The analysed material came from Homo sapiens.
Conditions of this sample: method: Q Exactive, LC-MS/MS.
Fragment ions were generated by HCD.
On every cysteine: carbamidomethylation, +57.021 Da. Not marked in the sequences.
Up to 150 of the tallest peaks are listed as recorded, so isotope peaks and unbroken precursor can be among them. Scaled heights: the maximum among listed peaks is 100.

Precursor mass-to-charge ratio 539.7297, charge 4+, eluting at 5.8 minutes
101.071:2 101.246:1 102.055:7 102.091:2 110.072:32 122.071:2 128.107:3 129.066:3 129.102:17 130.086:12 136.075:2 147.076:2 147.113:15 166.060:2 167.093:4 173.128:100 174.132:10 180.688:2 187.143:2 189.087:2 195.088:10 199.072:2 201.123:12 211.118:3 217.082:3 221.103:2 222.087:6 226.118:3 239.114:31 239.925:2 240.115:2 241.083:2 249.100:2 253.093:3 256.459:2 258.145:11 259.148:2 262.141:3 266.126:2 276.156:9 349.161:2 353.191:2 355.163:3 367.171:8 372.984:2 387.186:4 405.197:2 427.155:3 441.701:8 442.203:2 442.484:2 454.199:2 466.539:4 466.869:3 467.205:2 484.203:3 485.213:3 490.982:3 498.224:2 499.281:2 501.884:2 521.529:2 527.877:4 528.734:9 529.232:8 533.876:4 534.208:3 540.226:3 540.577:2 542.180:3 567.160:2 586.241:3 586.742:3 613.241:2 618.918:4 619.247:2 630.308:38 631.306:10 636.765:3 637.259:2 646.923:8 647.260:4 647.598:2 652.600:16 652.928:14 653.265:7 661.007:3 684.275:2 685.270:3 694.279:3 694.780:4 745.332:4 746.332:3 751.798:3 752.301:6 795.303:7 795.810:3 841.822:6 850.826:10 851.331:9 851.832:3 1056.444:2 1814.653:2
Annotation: a_2 = 173.128, y_5 = 630.308, imm. H = 110.072, TH internal = 239.114, y_1-H2O = 129.102, y_17³⁺ = 652.600, y_1 = 147.113, b_2 = 201.123, y_1-NH3 = 130.086, y_2-H2O = 258.145, y_15-NH3²⁺ = 850.826, y_5+i = 631.306, a_2+i = 174.132, y_2 = 276.156, y_9²⁺ = 528.734, y_15-NH3²⁺+i = 851.331, y_9²⁺+i = 529.232, THQ internal = 367.171, y_7²⁺ = 441.701, imm. E = 102.055, y_14²⁺ = 795.303, y_6 = 745.332, y_12²⁺+i = 694.780, y_16³⁺ = 618.918, y_3-H2O = 387.186, y_10²⁺ = 586.241, b_9-H2O²⁺ = 484.203, y_6+i = 746.332, y_10²⁺+i = 586.742, DSSH internal = 427.155, y_8²⁺ = 485.213, y_11²⁺ = 636.765, HD internal = 253.093, y_14²⁺+i = 795.810, DT internal = 217.082, TH-CO internal = 211.118, y_12-H2O²⁺ = 685.270, y_15-NH3²⁺+2i = 851.832, y_13²⁺ = 751.798, PQE internal = 355.163, y_12²⁺ = 694.279, PQ internal = 226.118, HQ internal = 266.126, y_16³⁺+i = 619.247, DT-CO internal = 189.087, TH-H2O internal = 221.103, DT-H2O internal = 199.072, TH internal+i = 240.115, y_9 = 1056.444, y_3 = 405.197, imm. Q = 101.071, THQ-H2O internal = 349.161, y_7²⁺+i = 442.203, y_2-H2O+i = 259.148
Putative peptide: SLTHQSN[Deamidated]DTDSSHDPQEEK, 98%
PTMs: deamidation on N7; Formula: C85H130N26O40; Theoretical neutral mass: 2154.8938 Da; Explained intensity: 75%; Backbone bonds with an ion: 15 of 18; Source protein: Pre-mRNA-splicing regulator WTAP (WTAP, Q15007); Residues: 348-366; Precursor neutral mass: 2154.890 Da; Residues the ladder does not order: S1-L2, H4-Q5, P15-Q16